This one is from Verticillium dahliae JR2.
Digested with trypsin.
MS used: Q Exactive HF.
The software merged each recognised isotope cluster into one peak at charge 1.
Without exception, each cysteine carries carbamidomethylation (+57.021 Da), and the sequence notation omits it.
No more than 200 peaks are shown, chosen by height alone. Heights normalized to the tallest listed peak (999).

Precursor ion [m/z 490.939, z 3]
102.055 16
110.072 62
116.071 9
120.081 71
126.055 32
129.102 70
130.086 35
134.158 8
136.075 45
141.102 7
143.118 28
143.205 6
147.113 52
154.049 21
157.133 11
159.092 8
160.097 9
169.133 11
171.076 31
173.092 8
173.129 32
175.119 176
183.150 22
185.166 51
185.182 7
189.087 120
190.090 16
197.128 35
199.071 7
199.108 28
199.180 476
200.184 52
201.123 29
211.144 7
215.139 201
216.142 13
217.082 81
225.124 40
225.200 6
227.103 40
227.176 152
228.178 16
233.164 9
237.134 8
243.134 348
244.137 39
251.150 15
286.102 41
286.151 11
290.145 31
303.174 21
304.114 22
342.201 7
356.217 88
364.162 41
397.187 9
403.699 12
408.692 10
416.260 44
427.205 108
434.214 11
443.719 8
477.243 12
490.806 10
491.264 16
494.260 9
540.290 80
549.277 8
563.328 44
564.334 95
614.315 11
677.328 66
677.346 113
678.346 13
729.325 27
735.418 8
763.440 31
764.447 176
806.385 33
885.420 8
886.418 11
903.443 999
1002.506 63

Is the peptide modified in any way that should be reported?
None to report.

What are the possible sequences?
- LLELVPEHIHDR (99%)

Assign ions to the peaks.
175.119 -> y1, 290.145 -> y2, 427.205 -> y3, 540.290 -> y4, 677.346 -> y5, 806.385 -> y6, 403.699 -> y6++, 903.443 -> y7, 1002.506 -> y8, 227.176 -> b2, 356.217 -> b3, 885.420 -> y7-H2O, 886.418 -> y7-NH3, 443.719 -> y7-NH3++, 614.315 -> y10-NH3++, 199.180 -> a2, 169.133 -> int(VP-CO), 197.128 -> int(VP), 199.108 -> int(PE-CO), 215.139 -> int(LE-CO), 225.124 -> int(LE-H2O), 227.103 -> int(PE), 243.134 -> int(LE), 251.150 -> int(HI), 342.201 -> int(ELV), 364.162 -> int(PEH), 477.243 -> int(PEHI), 102.055 -> Imm-E, 110.072 -> Imm-H, 200.184 -> a2 isotope, 216.142 -> int(LE-CO) isotope, 228.178 -> b2 isotope, 244.137 -> int(LE) isotope, 678.346 -> y5 isotope

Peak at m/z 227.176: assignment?
m/z: 227.176 | Ion: b2 | Description: the first 2 residues (LL), charge 1+

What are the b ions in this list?
b2 and b3.